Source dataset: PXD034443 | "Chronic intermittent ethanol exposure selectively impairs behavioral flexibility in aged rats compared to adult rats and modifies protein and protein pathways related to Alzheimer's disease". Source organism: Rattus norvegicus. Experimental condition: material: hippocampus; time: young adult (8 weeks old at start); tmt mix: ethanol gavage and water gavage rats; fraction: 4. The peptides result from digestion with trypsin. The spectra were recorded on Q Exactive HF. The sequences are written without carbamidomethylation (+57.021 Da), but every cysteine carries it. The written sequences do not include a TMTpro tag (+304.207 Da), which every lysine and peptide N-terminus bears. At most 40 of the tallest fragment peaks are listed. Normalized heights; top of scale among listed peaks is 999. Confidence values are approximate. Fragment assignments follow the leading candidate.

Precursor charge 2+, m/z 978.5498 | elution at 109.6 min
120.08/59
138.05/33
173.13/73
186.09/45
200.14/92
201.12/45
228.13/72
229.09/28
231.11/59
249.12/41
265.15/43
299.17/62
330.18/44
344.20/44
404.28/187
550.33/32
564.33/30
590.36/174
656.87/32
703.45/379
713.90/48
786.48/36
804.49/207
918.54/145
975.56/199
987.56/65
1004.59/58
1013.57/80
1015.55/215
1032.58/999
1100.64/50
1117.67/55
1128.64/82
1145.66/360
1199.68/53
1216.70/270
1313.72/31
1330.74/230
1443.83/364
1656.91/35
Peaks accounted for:
- y2, 265.15
- b1, 404.28
- b2, 590.36
- b3, 703.45
- b4, 804.49
- b5, 918.54
- b6, 975.56
- b7, 1032.58
- b8, 1145.66
- b9, 1216.70
- b10, 1330.74
- b11, 1443.83
- b4-H2O, 786.48
- b7-NH3, 1015.55
- b8-NH3, 1128.64
- b9-NH3, 1199.68
- b10-NH3, 1313.72
- a7, 1004.59
- a8, 1117.67
- int(TV-CO), 173.13
- int(AN), 186.09
- int(NI-CO), 200.14
- int(TV), 201.12
- int(NI), 228.13
- int(NGG), 229.09
- int(FT-H2O), 231.11
- int(FT), 249.12
- int(LAN), 299.17
- immonium F, 120.08
Candidate sequences:
1. VWITNGGLANIFTVF 0.99
Mods: only the fixed ones
Formula: C88[13C]7H143N19[15N]2O23
Calculated mass: 1955.0841 Da
Error: +0.5 ppm
Intensity explained: 90%
Bond coverage: 12 of 14
Protein match: Complex I assembly factor ACAD9, mitochondrial (Acad9, B1WC61)
Organism: Rattus norvegicus
Termini: one end was not made by the enzyme
Stretches of unproven order: F12-T13, V14-F15